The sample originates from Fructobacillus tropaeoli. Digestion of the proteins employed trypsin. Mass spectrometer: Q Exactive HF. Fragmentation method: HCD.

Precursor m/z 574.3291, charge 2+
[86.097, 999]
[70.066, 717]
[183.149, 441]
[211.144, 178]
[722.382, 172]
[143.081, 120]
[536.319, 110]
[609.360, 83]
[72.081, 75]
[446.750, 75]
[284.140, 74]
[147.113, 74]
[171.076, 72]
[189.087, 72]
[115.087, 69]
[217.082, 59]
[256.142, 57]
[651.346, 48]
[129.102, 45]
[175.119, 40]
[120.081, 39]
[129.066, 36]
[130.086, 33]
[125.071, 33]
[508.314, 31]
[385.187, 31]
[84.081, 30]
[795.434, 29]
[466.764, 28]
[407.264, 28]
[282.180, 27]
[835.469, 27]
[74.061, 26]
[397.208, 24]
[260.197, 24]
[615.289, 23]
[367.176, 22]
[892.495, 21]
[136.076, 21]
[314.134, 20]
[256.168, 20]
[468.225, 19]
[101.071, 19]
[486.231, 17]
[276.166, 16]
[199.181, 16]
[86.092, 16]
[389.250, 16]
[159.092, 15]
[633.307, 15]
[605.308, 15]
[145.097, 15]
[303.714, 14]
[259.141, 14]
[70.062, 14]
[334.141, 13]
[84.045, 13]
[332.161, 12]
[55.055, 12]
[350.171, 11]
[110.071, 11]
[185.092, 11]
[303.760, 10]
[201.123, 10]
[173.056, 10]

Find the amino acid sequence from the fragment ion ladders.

The 2+ precursor ion, m/z 574.3291, has neutral mass 1146.644 Da.

y fragments, read from the C-terminus, starting with one water and one proton (19.018):
y1 147.113: +128.095 = K
y2 260.197: +113.084 = L/I
y3 407.264: +147.067 = F
y4 508.314: +101.050 = T
y5 609.360: +101.046 = T
y6 795.434: +186.074 = W
y7 892.495: +97.061 = P
Gap from the last y ion to MH+: 255.16 = a gap, perhaps R + V

b series from the N-terminal end, starting value H+ (1.007):
b2 143.081: +142.074 = maybe A + A
b3 256.168: +113.087 = L/I

Reading, N- to C-terminus: <gap 142.074>LPWTTFLK (unresolved stretches are given as masses). Mass does not tell L from I, so L stands for either.

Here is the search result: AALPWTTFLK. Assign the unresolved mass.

142.074 = AA (calculated 142.074)
Its calculated mass is 1146.644 Da, and the precursor gives 1146.644.

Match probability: 0.99
Peak assignments: immonium P = 70.066, immonium T = 74.061, immonium K-17 = 84.081, immonium L/I = 86.097, a2 = 115.087, immonium F = 120.081, b2-18 = 125.071, y1-18 = 129.102, y1-17 = 130.086, b2 = 143.081, y1 = 147.113, immonium W = 159.092, internal-LP-28 = 183.149, internal-LP = 211.144, b3 = 256.168, y2 = 260.197, internal-ALP = 282.180, internal-PW = 284.140, internal-TTF-18 = 332.161, internal-TTF = 350.171, internal-PWT-18 = 367.176, internal-PWT = 385.187, y3 = 407.264, y7^2 = 446.750, internal-PWTT = 486.231, y4 = 508.314, y5 = 609.360, internal-PWTTF = 633.307, y6 = 795.434, y7 = 892.495